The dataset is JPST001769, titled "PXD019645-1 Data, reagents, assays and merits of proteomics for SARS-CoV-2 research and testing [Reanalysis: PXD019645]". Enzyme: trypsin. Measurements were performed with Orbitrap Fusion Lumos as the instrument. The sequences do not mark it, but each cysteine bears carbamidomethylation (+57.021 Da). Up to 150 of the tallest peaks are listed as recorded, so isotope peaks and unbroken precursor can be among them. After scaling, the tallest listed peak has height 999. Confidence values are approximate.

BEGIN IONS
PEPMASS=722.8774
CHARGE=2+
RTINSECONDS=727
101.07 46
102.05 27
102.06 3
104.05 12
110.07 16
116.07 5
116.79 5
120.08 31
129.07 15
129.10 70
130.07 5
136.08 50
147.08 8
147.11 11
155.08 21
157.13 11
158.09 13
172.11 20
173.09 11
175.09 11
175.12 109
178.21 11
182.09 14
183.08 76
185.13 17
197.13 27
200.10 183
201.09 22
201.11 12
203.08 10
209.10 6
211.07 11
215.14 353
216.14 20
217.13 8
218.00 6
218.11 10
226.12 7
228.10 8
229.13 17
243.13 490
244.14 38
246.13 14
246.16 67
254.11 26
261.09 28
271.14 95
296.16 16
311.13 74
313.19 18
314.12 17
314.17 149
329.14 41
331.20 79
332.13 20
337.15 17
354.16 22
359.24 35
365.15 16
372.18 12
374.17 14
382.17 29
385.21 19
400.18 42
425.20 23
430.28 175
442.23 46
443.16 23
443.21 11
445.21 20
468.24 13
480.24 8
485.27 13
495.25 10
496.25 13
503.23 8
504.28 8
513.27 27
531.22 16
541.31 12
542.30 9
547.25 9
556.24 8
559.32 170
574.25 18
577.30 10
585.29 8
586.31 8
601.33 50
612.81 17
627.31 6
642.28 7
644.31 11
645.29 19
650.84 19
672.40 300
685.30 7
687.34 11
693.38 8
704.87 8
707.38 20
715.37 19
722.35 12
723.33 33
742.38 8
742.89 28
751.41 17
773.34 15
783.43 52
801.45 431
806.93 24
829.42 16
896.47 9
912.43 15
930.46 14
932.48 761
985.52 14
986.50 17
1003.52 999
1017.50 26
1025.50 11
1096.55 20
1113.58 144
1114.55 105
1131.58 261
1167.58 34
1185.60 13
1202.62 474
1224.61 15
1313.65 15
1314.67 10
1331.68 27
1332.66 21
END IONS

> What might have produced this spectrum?
LEAQAMELEALAR
Assignment confidence: 99%
Not ruled out: nothing close

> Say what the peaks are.
101.07: immonium Q; 102.05: immonium E; 104.05: immonium M; 157.13: int(AL-CO); 158.09: y1-NH3+; 172.11: int(AQ-CO); 173.09: int(EA-CO); 175.09: int(AM-CO); 175.12: y1+; 183.08: int(EA-H2O); 185.13: int(AL); 200.10: int(AQ); 201.09: int(EA); 201.11: int(AQ) iso1; 203.08: int(AM); 215.14: a2+; 216.14: a2+ iso1; 229.13: y2-NH3+; 243.13: b2+; 244.14: b2+ iso1; 246.16: y2+; 261.09: int(ME); 271.14: int(AQA); 296.16: b3-H2O+; 311.13: int(EAQ-H2O); 314.12: int(AME-H2O); 314.17: b3+; 329.14: int(EAQ); 332.13: int(AME); 354.16: int(ELE-H2O); 359.24: y3+; 372.18: int(ELE); 374.17: int(MEL); 385.21: int(EALA); 400.18: int(EAQA); 425.20: b4-NH3+; 430.28: y4+; 442.23: b4+; 443.21: int(ELEA); 445.21: int(AMEL); 485.27: a5+; 495.25: b5-H2O+; 513.27: b5+; 541.31: y5-H2O+; 542.30: y5-NH3+; 559.32: y5+; 644.31: b6+; 672.40: y6+; 773.34: b7+; 783.43: y7-H2O+; 801.45: y7+; 932.48: y8+; 985.52: y9-H2O+; 986.50: y9-NH3+; 1003.52: y9+; 1113.58: y10-H2O+; 1114.55: y10-NH3+; 1131.58: y10+; 1185.60: y11-NH3+; 1202.62: y11+; 1313.65: y12-H2O+